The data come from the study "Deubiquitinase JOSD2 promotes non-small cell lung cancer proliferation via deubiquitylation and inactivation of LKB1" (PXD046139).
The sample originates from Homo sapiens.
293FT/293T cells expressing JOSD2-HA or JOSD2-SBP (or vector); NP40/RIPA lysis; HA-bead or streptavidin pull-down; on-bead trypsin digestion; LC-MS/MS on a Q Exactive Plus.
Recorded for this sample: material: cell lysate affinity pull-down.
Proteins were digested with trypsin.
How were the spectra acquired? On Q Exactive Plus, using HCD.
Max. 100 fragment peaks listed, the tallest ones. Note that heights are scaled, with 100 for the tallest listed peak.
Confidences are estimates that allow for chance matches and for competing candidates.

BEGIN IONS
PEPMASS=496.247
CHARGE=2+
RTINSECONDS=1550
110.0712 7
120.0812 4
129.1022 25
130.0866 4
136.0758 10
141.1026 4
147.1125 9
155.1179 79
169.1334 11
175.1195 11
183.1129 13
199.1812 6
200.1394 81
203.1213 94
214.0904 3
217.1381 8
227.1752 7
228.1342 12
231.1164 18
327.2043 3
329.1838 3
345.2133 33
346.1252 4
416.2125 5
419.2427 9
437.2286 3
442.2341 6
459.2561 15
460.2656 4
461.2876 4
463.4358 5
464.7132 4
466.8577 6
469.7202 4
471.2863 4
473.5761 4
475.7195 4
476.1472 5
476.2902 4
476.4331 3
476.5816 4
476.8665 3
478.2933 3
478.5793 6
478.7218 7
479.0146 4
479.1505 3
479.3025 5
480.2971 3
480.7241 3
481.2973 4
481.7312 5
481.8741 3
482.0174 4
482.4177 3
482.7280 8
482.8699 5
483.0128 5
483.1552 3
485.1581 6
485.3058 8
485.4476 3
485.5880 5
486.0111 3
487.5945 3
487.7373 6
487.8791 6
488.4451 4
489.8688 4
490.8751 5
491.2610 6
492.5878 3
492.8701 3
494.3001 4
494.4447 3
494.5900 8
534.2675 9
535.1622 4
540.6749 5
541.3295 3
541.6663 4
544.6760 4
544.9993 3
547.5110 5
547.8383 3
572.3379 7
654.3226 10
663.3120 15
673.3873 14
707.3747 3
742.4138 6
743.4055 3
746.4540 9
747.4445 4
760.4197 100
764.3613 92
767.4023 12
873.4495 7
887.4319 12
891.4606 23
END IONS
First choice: NLTELDMR
Match confidence: likely, 80%
Competing matches: other (long shot, 20%)
Marked peaks: {"y(1)": 175.1195, "a(2)": 200.1394, "b(2)": 228.1342, "b(3)": 329.1838, "parent-NH3++": 487.7373, "y(4)": 534.2675, "y(5)": 663.3120, "y(6)": 764.3613}